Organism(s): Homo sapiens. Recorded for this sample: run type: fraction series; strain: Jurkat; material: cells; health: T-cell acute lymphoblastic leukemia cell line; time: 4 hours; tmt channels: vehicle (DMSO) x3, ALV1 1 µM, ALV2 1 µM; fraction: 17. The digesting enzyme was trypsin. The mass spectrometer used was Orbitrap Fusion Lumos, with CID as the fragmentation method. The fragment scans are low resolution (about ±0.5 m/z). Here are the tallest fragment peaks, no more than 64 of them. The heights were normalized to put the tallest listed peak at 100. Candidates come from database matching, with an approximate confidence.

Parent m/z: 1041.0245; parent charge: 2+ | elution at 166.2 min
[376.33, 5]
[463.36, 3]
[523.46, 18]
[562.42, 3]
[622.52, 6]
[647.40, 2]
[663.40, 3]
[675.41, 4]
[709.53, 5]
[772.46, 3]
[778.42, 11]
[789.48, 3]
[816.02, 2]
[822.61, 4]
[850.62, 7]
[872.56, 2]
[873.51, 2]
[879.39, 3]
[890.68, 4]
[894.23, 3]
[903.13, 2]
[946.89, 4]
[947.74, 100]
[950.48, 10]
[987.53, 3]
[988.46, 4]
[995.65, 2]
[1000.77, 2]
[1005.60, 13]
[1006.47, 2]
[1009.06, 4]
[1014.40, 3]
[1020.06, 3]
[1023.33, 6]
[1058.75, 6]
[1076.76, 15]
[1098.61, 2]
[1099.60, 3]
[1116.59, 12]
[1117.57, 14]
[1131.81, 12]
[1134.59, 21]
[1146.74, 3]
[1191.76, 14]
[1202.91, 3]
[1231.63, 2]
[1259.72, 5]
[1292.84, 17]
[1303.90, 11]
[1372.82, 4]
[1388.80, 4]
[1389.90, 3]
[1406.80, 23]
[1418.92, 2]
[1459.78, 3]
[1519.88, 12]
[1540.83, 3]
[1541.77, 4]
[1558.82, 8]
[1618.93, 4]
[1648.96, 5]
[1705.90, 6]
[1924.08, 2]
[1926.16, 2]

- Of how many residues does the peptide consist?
  Residue count: 16.

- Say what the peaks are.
  m/z 376.33: y1 +K[+229.1629]
m/z 523.46: y2 +F
m/z 622.52: y3 +V
m/z 850.62: y5 +PM
m/z 947.74: y6 +P
m/z 1076.76: y7 +E
m/z 1191.76: y8 +D
m/z 1292.84: y9 +T
m/z 1406.80: y10 +N
m/z 1519.88: y11 +L
m/z 1648.96: y12 +E
m/z 903.13: y14++ +GV
m/z 562.42: b5
m/z 675.41: b6 +L
m/z 789.48: b7 +N
m/z 890.68: b8 +T
m/z 1005.60: b9 +D
m/z 1134.59: b10 +E
m/z 1231.63: b11 +P
m/z 1459.78: b13 +PM
m/z 1558.82: b14 +V
m/z 1705.90: b15 +F
m/z 1058.75: y7-H2O
m/z 1388.80: y10-H2O
m/z 816.02: y12-H2O++
m/z 772.46: b7-NH3
m/z 872.56: b8-H2O
m/z 873.51: b8-NH3
m/z 987.53: b9-H2O
m/z 988.46: b9-NH3
m/z 1116.59: b10-H2O
m/z 1117.57: b10-NH3
m/z 1540.83: b14-H2O
m/z 1541.77: b14-NH3
m/z 647.40: a6
m/z 1006.47: b9 13C
m/z 1389.90: y10-H2O 13C

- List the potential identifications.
  1) FEGVELNTDEPPMVFK[+229.1629]: near certain